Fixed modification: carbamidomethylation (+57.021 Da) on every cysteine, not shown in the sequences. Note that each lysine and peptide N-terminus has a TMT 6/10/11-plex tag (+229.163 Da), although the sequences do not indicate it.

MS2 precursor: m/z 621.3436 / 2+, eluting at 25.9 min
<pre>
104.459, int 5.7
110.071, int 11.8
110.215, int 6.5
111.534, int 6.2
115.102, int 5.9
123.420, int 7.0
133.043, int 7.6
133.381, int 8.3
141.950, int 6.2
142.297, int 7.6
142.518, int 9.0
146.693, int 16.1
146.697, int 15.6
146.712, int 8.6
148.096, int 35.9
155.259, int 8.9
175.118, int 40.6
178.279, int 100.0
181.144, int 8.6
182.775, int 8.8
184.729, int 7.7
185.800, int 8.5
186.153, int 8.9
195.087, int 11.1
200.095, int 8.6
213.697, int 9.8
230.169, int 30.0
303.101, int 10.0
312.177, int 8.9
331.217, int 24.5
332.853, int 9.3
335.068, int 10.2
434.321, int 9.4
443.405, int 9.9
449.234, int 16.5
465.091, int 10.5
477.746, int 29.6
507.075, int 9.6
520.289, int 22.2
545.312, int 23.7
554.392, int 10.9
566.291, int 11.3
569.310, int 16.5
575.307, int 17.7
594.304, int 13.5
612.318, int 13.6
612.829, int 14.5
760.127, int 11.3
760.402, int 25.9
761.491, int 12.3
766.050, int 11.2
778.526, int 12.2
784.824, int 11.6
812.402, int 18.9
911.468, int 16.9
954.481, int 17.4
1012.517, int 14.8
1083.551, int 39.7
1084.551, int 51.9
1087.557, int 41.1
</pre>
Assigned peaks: 175.118 -> y1 +R | 569.310 -> y5 | 812.402 -> y7 +EN | 911.468 -> y8 +V | 331.217 -> b1 +T | 760.402 -> b5 | 449.234 -> b6++ +H | 954.481 -> b7 +G | 477.746 -> b7++ | 612.829 -> precursor-NH3++ | 110.071 -> immonium H | 230.169 -> cleaved tag
Peptide matches:
1) TVENSHGLR (confident, 99%)
Mods: only the fixed ones; Monoisotopic mass: 1240.6727 Da; Precursor error: -0.0 ppm; Observed mass: 1240.673 Da; Stretches of unproven order: E3-N4

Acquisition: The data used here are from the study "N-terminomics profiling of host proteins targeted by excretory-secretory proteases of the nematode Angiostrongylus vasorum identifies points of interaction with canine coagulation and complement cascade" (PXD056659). Species listed for the study: Canis lupus familiaris and Angiostrongylus vasorum. The study asks which canine blood proteins are cleaved by excretory/secretory proteins (ESP, containing proteases) of the nematode Angiostrongylus vasorum. Plasma and serum from 5 healthy dogs were incubated with ESP or PBS. N-terminal peptides were enriched by TAILS with TMT10plex labelling, so each run holds all 10 samples of one material, injected in technical triplicate. Recorded for this sample: material: serum; health: healthy; tmt channels: Angiostrongylus vasorum ESP-treated and PBS control, 5 dogs each; extract: post-polymer N-terminal peptides (TAILS). The proteins had been digested by trypsin. The mass spectrometer used was Orbitrap Fusion Lumos, with HCD as the fragmentation method.